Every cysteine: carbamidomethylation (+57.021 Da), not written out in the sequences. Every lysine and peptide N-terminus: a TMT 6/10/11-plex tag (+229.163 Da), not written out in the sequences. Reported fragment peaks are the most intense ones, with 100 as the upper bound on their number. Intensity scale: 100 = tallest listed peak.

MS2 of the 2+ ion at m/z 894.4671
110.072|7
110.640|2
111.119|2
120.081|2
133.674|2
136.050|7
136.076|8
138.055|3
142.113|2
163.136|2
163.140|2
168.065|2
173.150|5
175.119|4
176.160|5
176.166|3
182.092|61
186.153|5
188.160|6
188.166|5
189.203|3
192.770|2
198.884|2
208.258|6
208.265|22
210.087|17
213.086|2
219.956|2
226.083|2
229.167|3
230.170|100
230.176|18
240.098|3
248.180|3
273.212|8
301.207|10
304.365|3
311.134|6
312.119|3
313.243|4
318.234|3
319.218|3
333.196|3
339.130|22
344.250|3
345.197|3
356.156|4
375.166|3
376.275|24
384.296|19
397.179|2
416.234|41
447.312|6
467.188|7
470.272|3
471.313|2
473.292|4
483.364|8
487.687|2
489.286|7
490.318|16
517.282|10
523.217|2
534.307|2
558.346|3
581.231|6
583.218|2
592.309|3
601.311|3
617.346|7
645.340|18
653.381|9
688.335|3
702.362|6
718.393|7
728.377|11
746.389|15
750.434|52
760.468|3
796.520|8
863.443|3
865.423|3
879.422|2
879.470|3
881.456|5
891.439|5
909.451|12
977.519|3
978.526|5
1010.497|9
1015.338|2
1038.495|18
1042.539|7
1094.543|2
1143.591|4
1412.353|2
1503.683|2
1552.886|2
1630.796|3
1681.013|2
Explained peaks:
y1+ +K	376.275
y2+ +N	490.318
y3+ +Y	653.381
y4+ +P	750.434
y5+ +Q[Deamidated]	879.470
y6+ +Y	1042.539
y7+ +T	1143.591
b1+ +A	301.207
b2+ +D	416.234
b3+ +T	517.282
b4+ +Q	645.340
b5+ +T	746.389
b6+ +Y	909.451
b7+ +Q[Deamidated]	1038.495
y2-NH3+	473.292
b5-H2O+	728.377
b6-H2O+	891.439
a1+	273.212
a3+	489.286
a4+	617.346
a5+	718.393
a6+	881.456
a7+	1010.497
internal PYN	375.166
imm(Y)	136.076
tag ion	230.170
What it could be:
1. ADTQTYQ[Deamidated]PYNK [near certain, 99%]
Molecular formula: C74[13C]8H124N16[15N]2O26 | Monoisotopic mass: 1786.9143 Da | Error: +3.0 ppm | Intensity explained: 51% | Cleavages seen: 10 of 10 | Neutral mass: 1786.920 Da

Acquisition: Sample from Homo sapiens. The sample: run type: fraction series; material: cells; fraction: 2. The digesting enzyme was trypsin. The fragmentation method was HCD, and the measurements were made on Q Exactive HF.